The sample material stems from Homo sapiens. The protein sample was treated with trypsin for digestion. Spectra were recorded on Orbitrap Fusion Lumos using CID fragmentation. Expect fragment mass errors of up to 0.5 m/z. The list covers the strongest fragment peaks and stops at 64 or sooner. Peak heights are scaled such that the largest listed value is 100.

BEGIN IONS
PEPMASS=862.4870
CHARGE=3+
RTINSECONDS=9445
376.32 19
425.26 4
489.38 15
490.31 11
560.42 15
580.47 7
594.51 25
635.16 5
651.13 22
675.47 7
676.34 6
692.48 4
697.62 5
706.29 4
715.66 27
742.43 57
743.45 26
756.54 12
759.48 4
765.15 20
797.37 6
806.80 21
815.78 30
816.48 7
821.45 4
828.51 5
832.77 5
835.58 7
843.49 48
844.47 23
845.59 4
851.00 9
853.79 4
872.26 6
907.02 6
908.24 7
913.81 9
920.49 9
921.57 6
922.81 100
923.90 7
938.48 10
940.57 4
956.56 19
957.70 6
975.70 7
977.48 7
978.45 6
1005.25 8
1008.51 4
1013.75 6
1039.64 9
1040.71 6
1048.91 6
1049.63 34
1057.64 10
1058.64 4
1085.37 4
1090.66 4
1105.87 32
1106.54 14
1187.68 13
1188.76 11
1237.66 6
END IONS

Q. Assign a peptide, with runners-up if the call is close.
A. [TMT6plex]-FIPSM[Oxidation]VGPILEVTLTPEVELR - 0.99

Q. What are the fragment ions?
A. 489.38 b(7)²⁺, 594.51 b(9)²⁺, 651.13 b(10)²⁺, 715.66 b(11)²⁺, 742.43 y(6), 743.45 y(6) 13C, 756.54 y(13)²⁺, 765.15 b(12)²⁺, 815.78 b(13)²⁺, 821.45 b(5), 843.49 y(7), 844.47 y(7) 13C, 913.81 b(15)-H2O²⁺, 920.49 b(6), 921.57 b(6) 13C, 922.81 b(15)²⁺, 938.48 y(8)-H2O, 956.56 y(8), 957.70 y(8) 13C, 977.48 b(7), 1039.64 y(9)-H2O or y(19)-H2O²⁺, 1057.64 y(9), 1058.64 y(9) 13C, 1187.68 b(9), 1188.76 b(9) 13C

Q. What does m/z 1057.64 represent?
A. m/z: 1057.64 | Ion: y(9) | Description: the last 9 residues (TLTPEVELR), charge 1+

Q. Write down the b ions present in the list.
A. b5, b6, b7, b9, b10, b11, b12, b13 and b15.